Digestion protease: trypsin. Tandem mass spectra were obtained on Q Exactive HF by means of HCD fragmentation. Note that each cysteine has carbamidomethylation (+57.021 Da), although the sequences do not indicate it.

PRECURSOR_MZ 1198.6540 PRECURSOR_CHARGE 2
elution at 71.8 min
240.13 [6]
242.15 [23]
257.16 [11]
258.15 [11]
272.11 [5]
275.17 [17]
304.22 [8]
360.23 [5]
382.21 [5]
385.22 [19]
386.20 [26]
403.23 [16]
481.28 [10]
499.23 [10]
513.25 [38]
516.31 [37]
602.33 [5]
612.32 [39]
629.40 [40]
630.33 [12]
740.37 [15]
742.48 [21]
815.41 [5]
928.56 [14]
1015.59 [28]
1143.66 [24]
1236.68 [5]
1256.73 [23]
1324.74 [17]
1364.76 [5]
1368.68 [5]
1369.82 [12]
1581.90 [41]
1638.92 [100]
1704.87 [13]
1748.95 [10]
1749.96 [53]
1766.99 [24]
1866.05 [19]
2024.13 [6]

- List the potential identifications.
  AGLMGTVQGPDLLQSWLLLQQK, near certain, 99%

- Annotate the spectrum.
  275.17: y(2), 403.23: y(3), 516.31: y(4), 629.40: y(5), 742.48: y(6), 928.56: y(7), 1015.59: y(8), 1143.66: y(9), 1256.73: y(10), 1369.82: y(11), 1581.90: y(13), 1638.92: y(14), 1766.99: y(15), 1866.05: y(16), 2024.13: y(18), 242.15: b(3), 630.33: b(7), 815.41: b(9), 257.16: y(2)-H2O, 258.15: y(2)-NH3, 385.22: y(3)-H2O, 386.20: y(3)-NH3, 1748.95: y(15)-H2O, 1749.96: y(15)-NH3, 513.25: b(6)-H2O, 612.32: b(7)-H2O, 740.37: b(8)-H2O, 602.33: a(7), 382.21: internal VQGP

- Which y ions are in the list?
  y2, y3, y4, y5, y6, y7, y8, y9, y10, y11, y13, y14, y15, y16 and y18.

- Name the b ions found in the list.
  b3, b7 and b9.

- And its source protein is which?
  Glutamate--tRNA ligase (gltX, Q55778), residues 448 to 469.